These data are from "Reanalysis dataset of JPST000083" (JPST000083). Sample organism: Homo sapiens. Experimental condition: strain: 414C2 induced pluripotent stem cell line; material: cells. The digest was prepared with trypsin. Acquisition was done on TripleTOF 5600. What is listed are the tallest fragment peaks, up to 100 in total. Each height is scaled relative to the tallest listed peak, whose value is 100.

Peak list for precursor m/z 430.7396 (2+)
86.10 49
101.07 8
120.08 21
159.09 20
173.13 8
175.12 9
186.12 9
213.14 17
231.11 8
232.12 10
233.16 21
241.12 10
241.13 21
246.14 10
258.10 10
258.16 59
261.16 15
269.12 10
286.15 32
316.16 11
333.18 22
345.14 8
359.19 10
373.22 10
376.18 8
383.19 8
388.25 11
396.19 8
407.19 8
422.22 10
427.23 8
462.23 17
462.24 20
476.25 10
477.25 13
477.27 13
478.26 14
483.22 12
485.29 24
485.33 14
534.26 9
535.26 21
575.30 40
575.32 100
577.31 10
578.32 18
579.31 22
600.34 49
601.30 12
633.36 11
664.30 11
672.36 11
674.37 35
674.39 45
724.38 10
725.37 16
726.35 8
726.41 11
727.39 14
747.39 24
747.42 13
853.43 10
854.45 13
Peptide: WVNKTGR
Confidence in the match: 85%
Theoretical neutral mass: 859.4664 Da
Mass error: -2.1 ppm
Matched peaks: W immonium at 159.09; y1 at 175.12; a2 at 258.16; b2 at 286.15; y3-NH3 at 316.16; y3 at 333.18; precursor-NH3²⁺ at 422.22; y5 at 575.32; y6 at 674.39